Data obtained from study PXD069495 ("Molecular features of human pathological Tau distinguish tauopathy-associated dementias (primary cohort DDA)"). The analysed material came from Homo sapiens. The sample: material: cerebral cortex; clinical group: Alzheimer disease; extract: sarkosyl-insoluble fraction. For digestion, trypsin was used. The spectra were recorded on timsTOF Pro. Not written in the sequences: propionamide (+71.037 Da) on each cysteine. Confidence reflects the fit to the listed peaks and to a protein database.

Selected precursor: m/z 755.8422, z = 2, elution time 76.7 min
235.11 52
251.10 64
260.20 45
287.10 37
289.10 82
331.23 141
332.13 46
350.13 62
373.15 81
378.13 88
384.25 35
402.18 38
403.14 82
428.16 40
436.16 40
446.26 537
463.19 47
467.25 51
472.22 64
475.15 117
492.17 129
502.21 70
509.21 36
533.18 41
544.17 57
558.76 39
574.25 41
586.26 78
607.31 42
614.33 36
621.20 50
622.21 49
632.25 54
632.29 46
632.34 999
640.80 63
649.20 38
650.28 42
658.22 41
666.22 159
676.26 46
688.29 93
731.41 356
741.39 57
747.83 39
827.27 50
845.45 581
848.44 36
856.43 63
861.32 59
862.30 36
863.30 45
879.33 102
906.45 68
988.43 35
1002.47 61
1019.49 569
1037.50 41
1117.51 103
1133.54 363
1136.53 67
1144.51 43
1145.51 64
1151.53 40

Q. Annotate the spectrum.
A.
ion	m/z
y2	260.20
y3	331.23
y4	446.26
y5	632.34
y6	731.41
y7	845.45
y8	1019.49
y9	1133.54
y10²⁺	640.80
b3	378.13
b4	492.17
b5	666.22
b7	879.33
y5-H2O	614.33
y8-NH3	1002.47
y9-NH3²⁺	558.76
y10-NH3²⁺	632.29
b4-NH3	475.15
b5-NH3	649.20
b7-H2O	861.32
b7-NH3	862.30
a3	350.13
internal NC	289.10
internal WDA	373.15
internal NCN	403.14
internal FNC	436.16
internal VWDA	472.22
internal NCNV	502.21

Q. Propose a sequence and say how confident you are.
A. DDFNCNVWDALK
Confidence: 0.99